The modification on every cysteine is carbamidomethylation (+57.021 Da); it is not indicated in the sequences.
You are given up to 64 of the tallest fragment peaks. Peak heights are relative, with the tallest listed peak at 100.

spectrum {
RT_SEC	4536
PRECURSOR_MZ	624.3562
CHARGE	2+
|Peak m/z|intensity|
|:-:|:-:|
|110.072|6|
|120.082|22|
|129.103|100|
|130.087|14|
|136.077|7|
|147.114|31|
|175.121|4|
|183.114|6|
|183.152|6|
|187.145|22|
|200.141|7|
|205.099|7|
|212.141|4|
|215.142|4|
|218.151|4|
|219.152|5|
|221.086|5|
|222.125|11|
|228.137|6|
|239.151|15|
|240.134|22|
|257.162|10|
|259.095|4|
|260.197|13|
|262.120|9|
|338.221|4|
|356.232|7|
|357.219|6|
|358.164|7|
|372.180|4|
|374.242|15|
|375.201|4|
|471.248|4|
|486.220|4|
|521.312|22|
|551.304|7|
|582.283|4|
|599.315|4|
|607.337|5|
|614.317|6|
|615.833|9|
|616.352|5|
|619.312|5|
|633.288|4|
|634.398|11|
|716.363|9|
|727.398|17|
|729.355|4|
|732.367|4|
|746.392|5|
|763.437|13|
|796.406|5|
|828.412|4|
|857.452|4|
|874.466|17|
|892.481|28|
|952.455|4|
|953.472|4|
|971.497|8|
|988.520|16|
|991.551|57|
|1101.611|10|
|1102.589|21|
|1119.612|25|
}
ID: KQVEEIFNLK, almost certain
Molecular formula: C57H94N14O17; Theoretical neutral mass: 1246.6921 Da; Intensity explained: 77%; Source protein: General transcription factor II-I (GTF2I, P78347); Protein positions: 573-582; Organism: Homo sapiens
Assigned peaks:
ion	m/z
imm(F)	120.082
y(1)-H2O	129.103
y(1)-NH3	130.087
y(1)	147.114
int(QV-CO)	200.141
int(QV)	228.137
b(2)-H2O	239.151
b(2)-NH3	240.134
b(2)	257.162
int(EE)	259.095
y(2)	260.197
int(FN)	262.120
b(3)-H2O	338.221
b(3)	356.232
y(3)-NH3	357.219
int(VEE)	358.164
int(EEI)	372.180
y(3)	374.242
int(VEEI)	471.248
int(QVEE)	486.220
y(4)	521.312
b(9)^2	551.304
b(5)	614.317
y(5)	634.398
b(6)	727.398
y(6)	763.437
b(7)-NH3	857.452
b(7)	874.466
y(7)	892.481
b(8)-NH3	971.497
b(8)	988.520
y(8)	991.551
b(9)	1101.611
y(9)-NH3	1102.589
y(9)	1119.612

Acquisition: The sample was obtained from Homo sapiens. The sample: material: RNA pull-down eluate; treatment: bait: biotinylated sense HILPS RNA. Protein cleavage by trypsin. The mass spectrometer used was Q Exactive, with HCD as the fragmentation method.